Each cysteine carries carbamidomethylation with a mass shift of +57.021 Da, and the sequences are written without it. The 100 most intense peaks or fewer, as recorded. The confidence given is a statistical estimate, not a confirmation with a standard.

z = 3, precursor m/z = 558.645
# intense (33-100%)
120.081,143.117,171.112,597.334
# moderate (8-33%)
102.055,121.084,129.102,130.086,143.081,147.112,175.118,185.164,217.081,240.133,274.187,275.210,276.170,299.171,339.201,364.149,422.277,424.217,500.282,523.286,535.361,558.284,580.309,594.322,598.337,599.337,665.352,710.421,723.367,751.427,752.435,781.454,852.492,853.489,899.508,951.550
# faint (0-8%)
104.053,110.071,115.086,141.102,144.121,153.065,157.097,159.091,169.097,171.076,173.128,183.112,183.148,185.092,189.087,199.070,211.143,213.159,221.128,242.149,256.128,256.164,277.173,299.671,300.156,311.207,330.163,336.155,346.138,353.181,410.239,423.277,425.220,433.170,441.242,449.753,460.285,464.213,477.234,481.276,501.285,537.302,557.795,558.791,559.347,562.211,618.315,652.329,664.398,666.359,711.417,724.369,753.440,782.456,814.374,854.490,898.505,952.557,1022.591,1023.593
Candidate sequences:
- GLEPSPAAVAALPPEVR [99%]
Monoisotopic mass: 1672.9148 Da
Matched intensity: 51%
Backbone bonds with an ion: 11 of 16
Protein: Disco-interacting protein 2 homolog B (DIP2B, Q9P265)
Residues: 5-21
Organism: Homo sapiens
Measured neutral mass: 1672.913 Da
Assignments:
immonium E	102.055
a2	143.117
a2 iso1	144.121
b2	171.112
y1	175.118
internal PAA	240.133
internal AAV	242.149
internal SPA	256.128
internal AAL	256.164
y2	274.187
y5++	299.171
y5++ iso1	299.671
b3	300.156
internal PAAV	339.201
internal PSPA	353.181
internal PAAVA	410.239
internal PSPAA	424.217
internal PSPAA iso1	425.220
internal PAAVAA	481.276
y4	500.282
y4 iso1	501.285
internal PSPAAV	523.286
y5-NH3	580.309
y5	597.334
y5 iso1	598.337
y5 iso2	599.337
b7	652.329
y6	710.421
b8	723.367
b8 iso1	724.369
y7	781.454
y7 iso1	782.456
y8	852.492
y8 iso1	853.489
y8 iso2	854.490
y10	1022.591
y10 iso1	1023.593

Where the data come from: Sample from Homo sapiens. Sample details: run type: fraction series; strain: HCCLM3; material: cells; health: hepatocellular carcinoma; method: Q Exactive, data-dependent LC-MS/MS. MS/MS fragmentation: HCD.